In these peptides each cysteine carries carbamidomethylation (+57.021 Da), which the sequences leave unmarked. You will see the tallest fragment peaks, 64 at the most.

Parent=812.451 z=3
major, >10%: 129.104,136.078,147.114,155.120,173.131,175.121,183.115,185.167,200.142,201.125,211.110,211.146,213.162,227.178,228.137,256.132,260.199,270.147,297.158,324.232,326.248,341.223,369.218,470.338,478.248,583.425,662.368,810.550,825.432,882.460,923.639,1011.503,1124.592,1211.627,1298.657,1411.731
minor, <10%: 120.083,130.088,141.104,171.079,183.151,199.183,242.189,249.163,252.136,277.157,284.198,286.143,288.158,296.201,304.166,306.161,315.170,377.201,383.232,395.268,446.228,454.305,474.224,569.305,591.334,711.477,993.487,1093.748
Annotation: 175.121 (y1 +R); 306.161 (y2 +M); 377.201 (y3 +A); 478.248 (y4 +T); 591.334 (y5 +I); 662.368 (y6 +A); 825.432 (y7 +Y); 882.460 (y8 +G); 1011.503 (y9 +E); 1124.592 (y10 +I); 1211.627 (y11 +S); 1298.657 (y12 +S); 1411.731 (y13 +L); 286.143 (b3 +IGN(+0.98)); 993.487 (y9-H2O); 270.147 (LSS-H2O internal); 288.158 (LSS internal); 326.248 (VLL internal); 136.078 (Y immonium)
Candidates, best first:
1. IGN(+0.98)TLRRVLLSSIEGYAITAMR, 0.95
2. IGNTLRRVLLSSIEGYAITAMR at M+1, 0.05
A deamidated peptide is hard to tell from a heavier isotope of the unmodified one.
Molecular formula: C106H183N31O32S
Monoisotopic mass: 2434.3366 Da
Matched intensity: 31%
Bonds covered: 14 of 21
Neutral mass: 2434.331 Da
Stretches of unproven order: I1-N3, T4-L9

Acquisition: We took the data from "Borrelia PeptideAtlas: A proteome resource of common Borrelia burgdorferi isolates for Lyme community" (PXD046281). Sample source (organism): Borreliella burgdorferi. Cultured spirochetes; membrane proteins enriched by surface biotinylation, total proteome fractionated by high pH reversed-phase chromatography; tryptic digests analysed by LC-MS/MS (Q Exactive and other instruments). The sample: strain: B31; time: stationary phase; method: Q Exactive.